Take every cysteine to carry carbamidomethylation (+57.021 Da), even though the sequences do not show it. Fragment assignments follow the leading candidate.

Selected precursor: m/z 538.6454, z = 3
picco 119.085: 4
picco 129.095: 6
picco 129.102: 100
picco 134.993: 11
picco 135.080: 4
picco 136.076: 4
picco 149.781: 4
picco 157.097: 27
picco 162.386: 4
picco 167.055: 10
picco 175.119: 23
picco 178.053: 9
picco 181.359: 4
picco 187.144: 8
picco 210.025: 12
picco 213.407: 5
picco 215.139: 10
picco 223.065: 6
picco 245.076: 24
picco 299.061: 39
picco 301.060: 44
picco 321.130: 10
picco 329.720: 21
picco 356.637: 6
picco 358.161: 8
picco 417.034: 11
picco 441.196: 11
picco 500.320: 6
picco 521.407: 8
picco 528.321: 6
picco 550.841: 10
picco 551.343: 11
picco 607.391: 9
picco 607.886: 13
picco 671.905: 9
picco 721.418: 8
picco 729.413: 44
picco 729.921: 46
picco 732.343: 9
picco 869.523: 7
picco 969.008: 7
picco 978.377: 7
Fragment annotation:
175.119: y1+
329.720: y5++
500.320: y8++
550.841: y9++
607.391: y10++
671.905: y11++
729.413: y12++
157.097: b2+
528.321: y4-NH3+
869.523: y7-NH3+
129.102: a2+
187.144: int(LT-CO)
215.139: int(LT)
245.076: int(DE)
358.161: int(DEL)
551.343: y9++ iso1
729.921: y12++ iso1
Possible sequences:
1. GVDELTIIDILTRR 99%
Formula: C70H124N20O23 | Calculated mass: 1612.9148 Da | Share of listed intensity explained: 59% | Cleavages seen: 7 of 13 | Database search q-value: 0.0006 | Organism: Salmo salar | Observed mass: 1612.914 Da

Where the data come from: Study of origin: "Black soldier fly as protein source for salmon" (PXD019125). The analysed material came from Salmo salar. Sample details: material: skin mucus; time: 7 weeks of feeding. The digestion used trypsin. Instrument = Q Exactive; fragmentation = HCD.